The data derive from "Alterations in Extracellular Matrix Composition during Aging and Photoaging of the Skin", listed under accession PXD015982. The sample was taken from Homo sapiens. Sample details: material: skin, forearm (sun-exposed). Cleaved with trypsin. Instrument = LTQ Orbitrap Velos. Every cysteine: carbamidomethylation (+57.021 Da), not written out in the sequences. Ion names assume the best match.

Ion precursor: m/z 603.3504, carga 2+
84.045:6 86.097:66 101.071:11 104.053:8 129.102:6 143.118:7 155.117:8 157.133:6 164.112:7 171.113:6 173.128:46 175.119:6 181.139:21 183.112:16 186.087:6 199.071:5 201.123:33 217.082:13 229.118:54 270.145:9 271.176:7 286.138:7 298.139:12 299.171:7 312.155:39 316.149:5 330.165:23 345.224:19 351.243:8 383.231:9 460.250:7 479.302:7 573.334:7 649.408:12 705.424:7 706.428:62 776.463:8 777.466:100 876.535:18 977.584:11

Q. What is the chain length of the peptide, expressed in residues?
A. Residue count: 12.

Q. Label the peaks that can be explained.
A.
mz,ion
181.139,y1
351.243,y3
479.302,y4
649.408,y6
706.428,y7
777.466,y8
876.535,y9
977.584,y10
229.118,b2
330.165,b3
164.112,y1-NH3
312.155,b3-H2O
201.123,a2
143.118,int(VA-CO)
171.113,int(VA)
186.087,int(QG)
199.071,int(DT-H2O)
217.082,int(DT)
298.139,int(DTV-H2O)
299.171,int(GLQ)
316.149,int(DTV)
84.045,immonium Q-NH3
86.097,immonium L/I
101.071,immonium Q

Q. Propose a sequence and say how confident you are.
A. {"LDTVAGGLQGLR[Label:13C(6)]": "99%"}

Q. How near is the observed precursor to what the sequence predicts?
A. The calculated value is m/z 603.3508, and the resulting error is -0.7 ppm.

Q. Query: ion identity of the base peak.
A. mz=777.466; ion=y8; description=the last 8 residues (AGGLQGLR), charge 1+

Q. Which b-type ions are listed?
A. b2 and b3.

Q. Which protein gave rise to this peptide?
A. EMILIN-1 (EMILIN1, Q9Y6C2), residues 737 to 748.